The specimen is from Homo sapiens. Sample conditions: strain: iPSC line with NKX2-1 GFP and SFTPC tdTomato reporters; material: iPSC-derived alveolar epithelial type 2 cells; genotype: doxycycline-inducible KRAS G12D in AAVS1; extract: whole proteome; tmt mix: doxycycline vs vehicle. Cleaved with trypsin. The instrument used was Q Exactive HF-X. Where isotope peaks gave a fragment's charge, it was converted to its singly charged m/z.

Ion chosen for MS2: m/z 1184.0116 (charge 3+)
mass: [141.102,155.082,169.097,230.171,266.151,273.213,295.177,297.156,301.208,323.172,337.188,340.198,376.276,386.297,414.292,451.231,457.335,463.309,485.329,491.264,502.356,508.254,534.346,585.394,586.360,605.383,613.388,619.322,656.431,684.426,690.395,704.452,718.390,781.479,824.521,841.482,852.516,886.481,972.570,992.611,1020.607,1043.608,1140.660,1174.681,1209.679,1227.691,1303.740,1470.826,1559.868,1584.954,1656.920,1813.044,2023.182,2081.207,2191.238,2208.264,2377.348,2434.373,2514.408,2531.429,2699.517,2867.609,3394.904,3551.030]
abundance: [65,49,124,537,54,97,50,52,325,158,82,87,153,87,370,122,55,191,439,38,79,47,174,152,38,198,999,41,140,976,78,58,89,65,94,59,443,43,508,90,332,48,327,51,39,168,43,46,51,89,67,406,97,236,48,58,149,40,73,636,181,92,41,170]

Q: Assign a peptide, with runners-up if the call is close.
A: [TMT6plex]-ALAQAPAPAPGPAQGPLPMK[TMT6plex]SPAPGNVAASK[TMT6plex] (99%)

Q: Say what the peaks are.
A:
  376.276 y1
  463.309 y2
  534.346 y3
  605.383 y4
  704.452 y5
  972.570 y8
  1043.608 y9
  1140.660 y10
  1227.691 y11
  1584.954 y12
  1813.044 y14
  2023.182 y16
  2208.264 y18
  301.208 b1
  414.292 b2
  485.329 b3
  613.388 b4
  684.426 b5
  781.479 b6
  852.516 b7
  1020.607 b9
  1174.681 b11
  1470.826 b14
  1209.679 y11-18
  2191.238 y18-17
  1559.868 y29-18(2+)
  273.213 a1
  386.297 a2
  457.335 a3
  585.394 a4
  656.431 a5
  824.521 a7
  992.611 a9
  141.102 int AP-28
  155.082 int PG
  169.097 int AP
  266.151 int PAP
  297.156 int QAP
  323.172 int PAPG
  337.188 int APAP
  451.231 int PGPAQ
  491.264 int PAPAPG
  508.254 int PGPAQG
  586.360 int PMK[TMT6plex]
  841.482 int PMK[TMT6plex]SPA
  230.171 intact tag

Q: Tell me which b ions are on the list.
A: b1, b2, b3, b4, b5, b6, b7, b9, b11 and b14.

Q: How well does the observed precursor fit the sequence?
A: Error +0.6 ppm vs. calculated m/z 1184.0109.

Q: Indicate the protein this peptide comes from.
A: Specifically androgen-regulated gene protein (SARG, Q9BW04), residues 409 to 439.

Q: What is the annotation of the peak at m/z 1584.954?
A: It is y12 at m/z 1584.954: the last 12 residues (KSPAPGNVAASK), charge 1+.